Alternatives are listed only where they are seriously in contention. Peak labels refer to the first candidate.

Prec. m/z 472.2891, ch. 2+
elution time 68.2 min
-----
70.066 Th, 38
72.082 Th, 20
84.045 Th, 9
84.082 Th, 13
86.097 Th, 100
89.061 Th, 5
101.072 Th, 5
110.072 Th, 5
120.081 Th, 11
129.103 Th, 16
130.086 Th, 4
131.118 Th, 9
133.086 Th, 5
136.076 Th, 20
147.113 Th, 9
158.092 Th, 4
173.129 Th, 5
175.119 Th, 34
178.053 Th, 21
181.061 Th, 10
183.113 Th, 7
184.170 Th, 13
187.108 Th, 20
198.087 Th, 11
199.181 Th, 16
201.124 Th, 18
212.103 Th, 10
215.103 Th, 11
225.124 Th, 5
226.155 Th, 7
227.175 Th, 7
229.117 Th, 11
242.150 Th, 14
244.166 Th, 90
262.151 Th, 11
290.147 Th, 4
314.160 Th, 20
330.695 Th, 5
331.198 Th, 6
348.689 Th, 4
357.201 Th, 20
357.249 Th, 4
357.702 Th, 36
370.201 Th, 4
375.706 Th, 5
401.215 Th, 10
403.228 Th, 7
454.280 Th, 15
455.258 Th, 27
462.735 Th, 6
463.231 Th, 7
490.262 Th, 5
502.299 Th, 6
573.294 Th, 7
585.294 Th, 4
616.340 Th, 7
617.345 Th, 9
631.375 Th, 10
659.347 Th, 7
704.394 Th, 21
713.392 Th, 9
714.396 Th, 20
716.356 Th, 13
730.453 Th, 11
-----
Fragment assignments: y1 +K at 147.113, y4 +NLQ at 502.299, y5 +N at 616.340, y1-H2O at 129.103, y1-NH3 at 130.086, Q-NH3 immonium at 84.045, K-NH3 immonium at 84.082, L/I immonium at 86.097, Q immonium at 101.072
Proposed peptides: {"KKANNLQK": "90%"}
Modifications: none | Elemental formula: C40H74N14O12 | Precursor mass error: +2.7 ppm | Organism: Saccharomyces cerevisiae

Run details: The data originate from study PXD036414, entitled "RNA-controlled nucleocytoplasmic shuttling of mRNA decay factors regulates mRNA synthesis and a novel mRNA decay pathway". Species sampled: Saccharomyces cerevisiae. The sample: treatment: anti-FLAG pull-down (bait Xrn1-FLAG); extract: SDS-PAGE in-gel tryptic digest. The protease used was trypsin. MS instrument: Q Exactive | fragmentation: HCD.